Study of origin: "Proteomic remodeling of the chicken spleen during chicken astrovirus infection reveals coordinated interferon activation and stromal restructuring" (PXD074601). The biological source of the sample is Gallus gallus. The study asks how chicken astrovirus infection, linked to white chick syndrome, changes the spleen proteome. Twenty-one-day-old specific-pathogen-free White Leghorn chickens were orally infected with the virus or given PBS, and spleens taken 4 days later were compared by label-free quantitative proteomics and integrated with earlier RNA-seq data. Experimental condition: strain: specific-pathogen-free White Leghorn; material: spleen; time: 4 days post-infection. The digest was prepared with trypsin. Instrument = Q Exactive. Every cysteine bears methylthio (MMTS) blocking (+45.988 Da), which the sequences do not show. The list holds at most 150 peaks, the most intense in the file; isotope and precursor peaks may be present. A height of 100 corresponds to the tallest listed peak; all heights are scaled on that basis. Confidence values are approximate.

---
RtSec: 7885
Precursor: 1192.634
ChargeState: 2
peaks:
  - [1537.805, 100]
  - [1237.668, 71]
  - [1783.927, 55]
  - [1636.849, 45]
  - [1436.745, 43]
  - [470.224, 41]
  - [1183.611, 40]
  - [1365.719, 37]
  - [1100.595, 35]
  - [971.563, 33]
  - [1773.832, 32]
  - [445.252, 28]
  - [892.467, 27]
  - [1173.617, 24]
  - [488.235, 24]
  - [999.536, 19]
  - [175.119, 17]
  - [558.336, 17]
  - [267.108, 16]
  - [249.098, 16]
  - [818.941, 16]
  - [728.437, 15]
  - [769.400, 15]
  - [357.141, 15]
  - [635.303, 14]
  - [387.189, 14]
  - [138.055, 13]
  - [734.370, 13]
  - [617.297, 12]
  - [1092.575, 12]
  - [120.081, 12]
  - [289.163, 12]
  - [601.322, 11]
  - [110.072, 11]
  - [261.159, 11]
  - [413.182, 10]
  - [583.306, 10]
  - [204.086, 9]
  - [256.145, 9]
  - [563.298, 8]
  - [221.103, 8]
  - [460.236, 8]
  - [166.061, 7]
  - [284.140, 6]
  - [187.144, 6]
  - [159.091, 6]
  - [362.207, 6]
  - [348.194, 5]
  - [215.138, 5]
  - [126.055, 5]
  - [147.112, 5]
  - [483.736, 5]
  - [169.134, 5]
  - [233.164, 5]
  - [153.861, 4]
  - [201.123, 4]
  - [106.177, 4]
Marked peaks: 175.119 -> y1+ +R | 289.163 -> y2+ +N | 445.252 -> y4+ +GV | 558.336 -> y5+ +I | 728.437 -> y7+ +GI | 971.563 -> y10+ +ATA | 1100.595 -> y11+ +E | 1237.668 -> y12+ +H | 1365.719 -> y13+ +Q | 1436.745 -> y14+ +A | 1537.805 -> y15+ +T | 769.400 -> y15++ | 1636.849 -> y16+ +V | 818.941 -> y16++ | 1783.927 -> y17+ +F | 892.467 -> y17++ | 999.536 -> y19++ +TI | 1092.575 -> y21++ +GE | 201.123 -> b2+ +IS | 387.189 -> b4+ +GE | 488.235 -> b5+ +T | 601.322 -> b6+ +I | 470.224 -> b5-H2O+ | 583.306 -> b6-H2O+ | 734.370 -> b14-NH3++ | 460.236 -> a5+ | 1183.611 -> prec-H2O++ | 187.144 -> internal-TI-CO | 215.138 -> internal-TI | 233.164 -> internal-IF-CO | 249.098 -> internal-HE-H2O | 261.159 -> internal-IF | 267.108 -> internal-HE | 348.194 -> internal-FVT | 362.207 -> internal-TIF | 110.072 -> H immonium | 120.081 -> F immonium
Putative peptide: ISGETIFVTAQHEATAGIIGVNR
Confidence: 99%
PTMs: none | Formula: C104H170N30O34 | Cleavages seen: 16 of 22 | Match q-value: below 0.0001 | Order not fixed by the main ion series: I1-S2, G3-E4, A14-A16, G17-I18, G20-V21